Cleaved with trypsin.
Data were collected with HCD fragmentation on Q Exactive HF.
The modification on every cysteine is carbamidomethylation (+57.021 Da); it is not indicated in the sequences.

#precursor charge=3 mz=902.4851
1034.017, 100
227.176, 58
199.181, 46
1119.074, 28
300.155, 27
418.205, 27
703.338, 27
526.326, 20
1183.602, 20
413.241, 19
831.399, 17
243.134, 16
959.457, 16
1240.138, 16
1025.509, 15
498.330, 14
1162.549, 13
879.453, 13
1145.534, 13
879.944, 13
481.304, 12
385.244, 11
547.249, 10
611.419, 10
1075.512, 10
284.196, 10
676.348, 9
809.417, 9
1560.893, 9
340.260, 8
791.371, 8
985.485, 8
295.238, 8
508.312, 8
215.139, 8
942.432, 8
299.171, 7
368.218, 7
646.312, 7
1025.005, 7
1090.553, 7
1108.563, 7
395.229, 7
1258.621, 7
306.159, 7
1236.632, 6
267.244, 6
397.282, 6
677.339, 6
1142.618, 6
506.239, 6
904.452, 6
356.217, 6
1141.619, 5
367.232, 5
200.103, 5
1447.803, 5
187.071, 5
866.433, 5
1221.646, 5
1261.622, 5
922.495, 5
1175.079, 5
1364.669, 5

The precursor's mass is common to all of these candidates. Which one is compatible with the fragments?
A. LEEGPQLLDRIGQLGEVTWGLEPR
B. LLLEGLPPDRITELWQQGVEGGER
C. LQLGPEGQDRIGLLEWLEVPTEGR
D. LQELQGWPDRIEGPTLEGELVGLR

Best fit: B
In terms of matched b and y ions, the counts are 1 for A, 20 for B, 0 for C and 0 for D.

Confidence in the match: 99%
Ions assigned:
y4 418.205
y5 547.249
y6 646.312
y7 703.338
y8 831.399
y9 959.457
y10 1145.534
y11 1258.621
y15²⁺ 879.453
y17²⁺ 985.485
y18²⁺ 1034.017
y19²⁺ 1090.553
y20²⁺ 1119.074
y21²⁺ 1183.602
y22²⁺ 1240.138
b2 227.176
b3 340.260
b5 526.326
b13 1447.803
b14 1560.893
y9-NH3 942.432
y18-H2O²⁺ 1025.005
y18-NH3²⁺ 1025.509
y21-NH3²⁺ 1175.079
b5-H2O 508.312
a2 199.181
a5 498.330
internal EG 187.071
internal IT 215.139
internal LE 243.134
internal LEG 300.155
internal LLE 356.217
internal LLEG 413.241